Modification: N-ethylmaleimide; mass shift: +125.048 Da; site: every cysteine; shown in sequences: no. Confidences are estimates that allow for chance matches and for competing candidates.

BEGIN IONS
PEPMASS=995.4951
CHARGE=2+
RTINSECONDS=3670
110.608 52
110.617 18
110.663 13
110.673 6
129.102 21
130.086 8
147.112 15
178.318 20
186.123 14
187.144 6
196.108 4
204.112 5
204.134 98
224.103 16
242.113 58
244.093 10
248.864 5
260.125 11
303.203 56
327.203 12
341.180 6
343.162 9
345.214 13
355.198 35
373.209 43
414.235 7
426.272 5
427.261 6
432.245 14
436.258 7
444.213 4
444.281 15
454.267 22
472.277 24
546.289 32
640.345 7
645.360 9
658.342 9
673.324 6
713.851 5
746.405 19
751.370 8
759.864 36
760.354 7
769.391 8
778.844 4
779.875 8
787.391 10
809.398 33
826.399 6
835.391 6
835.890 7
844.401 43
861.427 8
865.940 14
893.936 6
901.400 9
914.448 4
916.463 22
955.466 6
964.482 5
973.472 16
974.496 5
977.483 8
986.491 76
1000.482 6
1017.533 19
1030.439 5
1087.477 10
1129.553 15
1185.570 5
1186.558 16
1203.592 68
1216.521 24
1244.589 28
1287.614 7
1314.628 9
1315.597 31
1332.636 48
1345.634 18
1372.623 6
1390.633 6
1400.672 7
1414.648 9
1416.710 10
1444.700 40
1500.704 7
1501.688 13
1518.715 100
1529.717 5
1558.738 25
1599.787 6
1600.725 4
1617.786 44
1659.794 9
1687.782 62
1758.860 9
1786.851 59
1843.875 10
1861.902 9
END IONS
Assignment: GTTIVWEGERDTVNEVGK (near certain, 99%)
Mods: none | Chemical formula: C85H136N24O31 | Mass error: -2.4 ppm | Share of listed intensity explained: 81% | Bond coverage: 15 of 17 | Peptide ends: one end was not made by the enzyme | Order not fixed by the main ion series: G1-T2, G8-E9
Peak labels: 129.102 y1-H2O, 130.086 y1-NH3, 147.112 y1, 186.123 y2-H2O, 204.134 y2, 242.113 b3-H2O, 244.093 int NE, 260.125 b3, 303.203 y3, 343.162 int VNE, 345.214 a4, 355.198 b4-H2O, 373.209 b4, 414.235 y4-H2O, 432.245 y4, 444.281 a5, 454.267 b5-H2O, 472.277 b5, 546.289 y5, 640.345 b6-H2O, 645.360 y6, 673.324 b12²⁺, 713.851 b13-H2O²⁺, 746.405 y7, 759.864 y13²⁺, 769.391 b7-H2O, 779.875 b14²⁺, 787.391 b7, 809.398 y14²⁺, 826.399 b8-H2O, 835.391 b15-H2O²⁺, 835.890 b15-NH3²⁺, 844.401 b15²⁺, 861.427 y8, 865.940 y15²⁺, 893.936 b16²⁺, 916.463 y16²⁺, 955.466 b9-H2O, 973.472 b9, 986.491 precursor-H2O²⁺, 1017.533 y9, 1129.553 b10, 1185.570 y11-H2O, 1186.558 y11-NH3, 1203.592 y11, 1244.589 b11, 1314.628 y12-H2O, 1315.597 y12-NH3, 1332.636 y12, 1345.634 b12, 1416.710 a13, 1444.700 b13, 1500.704 y13-H2O, 1501.688 y13-NH3, 1518.715 y13, 1558.738 b14, 1599.787 y14-H2O, 1617.786 y14, 1659.794 a15, 1687.782 b15, 1758.860 a16, 1786.851 b16, 1843.875 b17

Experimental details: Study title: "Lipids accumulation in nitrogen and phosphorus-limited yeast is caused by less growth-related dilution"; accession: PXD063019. The study covers Yarrowia lipolytica and Rhodotorula toruloides. Conditions of this sample: strain: IFO0880; material: cells; method: label-free data-dependent acquisition, Orbitrap Fusion Lumos. Cleavage enzyme: trypsin. Frag. method: HCD.